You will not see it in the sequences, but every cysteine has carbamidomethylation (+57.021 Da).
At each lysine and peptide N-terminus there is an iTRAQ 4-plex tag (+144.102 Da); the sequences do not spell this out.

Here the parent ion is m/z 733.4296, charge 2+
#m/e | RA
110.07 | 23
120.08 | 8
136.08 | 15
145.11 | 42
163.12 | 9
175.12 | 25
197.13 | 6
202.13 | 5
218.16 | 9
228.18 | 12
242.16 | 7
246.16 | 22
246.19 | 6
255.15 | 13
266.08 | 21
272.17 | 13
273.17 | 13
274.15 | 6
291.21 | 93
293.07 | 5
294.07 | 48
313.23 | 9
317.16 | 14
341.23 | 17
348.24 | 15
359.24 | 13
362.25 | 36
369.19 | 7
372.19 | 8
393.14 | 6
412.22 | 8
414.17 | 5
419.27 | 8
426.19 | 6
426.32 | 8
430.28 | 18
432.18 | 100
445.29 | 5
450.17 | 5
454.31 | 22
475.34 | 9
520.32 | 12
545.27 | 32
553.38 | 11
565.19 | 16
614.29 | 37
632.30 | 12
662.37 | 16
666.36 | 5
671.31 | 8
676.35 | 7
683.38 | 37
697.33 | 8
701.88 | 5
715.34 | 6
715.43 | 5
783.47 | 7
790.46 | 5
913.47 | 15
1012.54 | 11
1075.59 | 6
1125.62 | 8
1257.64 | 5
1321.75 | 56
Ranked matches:
1) PVLVTEPSLNPR 0.99
PTMs: only the fixed ones
Molecular formula: C63[13C]3H112N17[15N]O19
Theoretical neutral mass: 1464.8422 Da
Share of listed intensity explained: 25%
Bonds covered: 7 of 11
From protein: Actin-related protein T2 (Actrt2, Q9D9L5)
Location: 106-117
Assigned peaks: cleaved tag (145.11), y6 (683.38), y1 (175.12), b3 (454.31), b2 (341.23), y8 (913.47), y2 (272.17), y2-NH3 (255.15), y9 (1012.54), b4 (553.38), a2 (313.23), a3 (426.32), y10 (1125.62), int PSLN (412.22), b6 (783.47), b1 (242.16), y3-NH3 (369.19), y6-NH3 (666.36)

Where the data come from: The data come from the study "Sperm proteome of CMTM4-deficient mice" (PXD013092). The sample under study is from Mus musculus. Experimental condition: material: sperm; itraq mix: Cmtm4 knockout and wild type. Proteins were digested with trypsin. Instrument for these spectra: Q Exactive.